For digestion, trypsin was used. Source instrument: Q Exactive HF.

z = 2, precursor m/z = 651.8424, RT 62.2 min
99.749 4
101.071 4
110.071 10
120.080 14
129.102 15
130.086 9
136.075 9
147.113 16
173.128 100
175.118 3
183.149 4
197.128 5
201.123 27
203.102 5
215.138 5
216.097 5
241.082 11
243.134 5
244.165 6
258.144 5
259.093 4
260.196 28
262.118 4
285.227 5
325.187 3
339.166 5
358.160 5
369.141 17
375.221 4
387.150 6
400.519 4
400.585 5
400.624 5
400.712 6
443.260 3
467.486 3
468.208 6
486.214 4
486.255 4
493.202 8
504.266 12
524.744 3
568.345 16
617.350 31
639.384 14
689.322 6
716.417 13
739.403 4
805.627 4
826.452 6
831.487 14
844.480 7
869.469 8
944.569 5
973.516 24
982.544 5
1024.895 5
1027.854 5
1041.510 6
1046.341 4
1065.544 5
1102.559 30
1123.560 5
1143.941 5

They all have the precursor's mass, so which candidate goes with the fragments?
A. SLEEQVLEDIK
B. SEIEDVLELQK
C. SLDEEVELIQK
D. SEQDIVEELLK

A
Looking at matched b and y ions, we get 10 for A, 3 for B, 3 for C and 2 for D.

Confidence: 99%
Fragment matches:
* 101.071 = imm. Q
* 129.102 = y1-18
* 130.086 = y1-17
* 147.113 = y1
* 173.128 = a2
* 201.123 = b2
* 215.138 = int(LE-28)
* 241.082 = int(EE-18)
* 243.134 = int(LE)
* 259.093 = int(EE)
* 260.196 = y2
* 358.160 = int(LED)
* 369.141 = int(EEQ-18)
* 375.221 = y3
* 387.150 = int(EEQ)
* 486.255 = y4-18
* 504.266 = y4
* 617.350 = y5
* 716.417 = y6
* 844.480 = y7
* 973.516 = y8
* 1102.559 = y9